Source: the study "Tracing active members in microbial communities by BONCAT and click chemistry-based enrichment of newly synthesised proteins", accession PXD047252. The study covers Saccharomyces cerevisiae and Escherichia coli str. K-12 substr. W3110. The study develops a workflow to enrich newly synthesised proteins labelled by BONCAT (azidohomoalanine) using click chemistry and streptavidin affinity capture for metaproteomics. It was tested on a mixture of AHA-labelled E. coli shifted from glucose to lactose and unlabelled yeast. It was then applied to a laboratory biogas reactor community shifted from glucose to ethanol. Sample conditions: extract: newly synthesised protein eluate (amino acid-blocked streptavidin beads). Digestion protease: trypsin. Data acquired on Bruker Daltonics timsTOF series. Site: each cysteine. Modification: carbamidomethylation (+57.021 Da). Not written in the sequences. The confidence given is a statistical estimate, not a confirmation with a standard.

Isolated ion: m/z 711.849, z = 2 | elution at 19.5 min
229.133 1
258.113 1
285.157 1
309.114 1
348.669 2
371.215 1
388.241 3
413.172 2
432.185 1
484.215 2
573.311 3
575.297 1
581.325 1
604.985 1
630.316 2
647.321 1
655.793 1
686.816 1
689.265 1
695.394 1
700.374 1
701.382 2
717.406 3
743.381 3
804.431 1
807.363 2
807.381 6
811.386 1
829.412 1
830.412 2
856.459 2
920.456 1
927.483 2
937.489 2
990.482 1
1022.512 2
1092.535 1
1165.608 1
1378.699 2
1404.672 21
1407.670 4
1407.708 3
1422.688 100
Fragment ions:
* 258.11 = b2
* 371.22 = y3-NH3
* 388.24 = y3
* 647.32 = y11 2+
* 689.27 = b6-NH3
* 700.37 = y6-NH3
* 717.41 = y6
* 807.36 = b7
* 829.41 = y7-NH3
* 920.46 = b8
* 927.48 = y8-H2O
* 1165.61 = y10
Likeliest peptide: EQGYVETLDGRR
Certainty: 90%
PTMs: none | Elemental formula: C59H95N19O22 | Explained intensity: 10% | Bonds covered: 6 of 11 | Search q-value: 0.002 | From protein: DNA polymerase I (polA, P00582) | Residues the ladder does not order: G3-E6, G10-R12